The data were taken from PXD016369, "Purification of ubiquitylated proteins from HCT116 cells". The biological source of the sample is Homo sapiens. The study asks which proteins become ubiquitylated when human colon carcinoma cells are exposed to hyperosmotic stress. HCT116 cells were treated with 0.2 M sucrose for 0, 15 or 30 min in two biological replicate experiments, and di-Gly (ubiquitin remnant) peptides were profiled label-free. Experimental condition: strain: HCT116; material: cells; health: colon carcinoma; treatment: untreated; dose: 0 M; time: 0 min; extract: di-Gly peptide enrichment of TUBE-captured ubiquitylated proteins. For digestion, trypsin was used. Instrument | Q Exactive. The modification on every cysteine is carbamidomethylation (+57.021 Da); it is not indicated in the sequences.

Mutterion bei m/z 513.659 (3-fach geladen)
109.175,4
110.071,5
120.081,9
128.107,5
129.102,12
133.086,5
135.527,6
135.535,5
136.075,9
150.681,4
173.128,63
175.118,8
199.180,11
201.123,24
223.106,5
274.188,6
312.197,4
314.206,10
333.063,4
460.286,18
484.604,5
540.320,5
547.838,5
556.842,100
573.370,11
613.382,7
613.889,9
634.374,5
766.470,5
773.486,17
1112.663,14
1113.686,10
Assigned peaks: 175.118 y1 | 274.188 y2 | 460.286 y4 | 573.370 y5 | 773.486 y7 | 1112.663 y9 | 556.842 y9++ | 613.382 y10++ | 201.123 b2 | 314.206 b3 | 766.470 b6 | 547.838 y9-H2O++ | 173.128 a2
Proposed sequence: SIILPK(+114.04)SLISVVR, 0.99
PTMs: a diglycine remnant of ubiquitin on K6
Calculated mass: 1537.9556 Da
Backbone bonds with an ion: 8 of 12
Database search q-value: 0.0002
Protein match: Interferon gamma receptor 1 (IFNGR1, P15260)
Protein's organism: Homo sapiens
Measured neutral mass: 1537.955 Da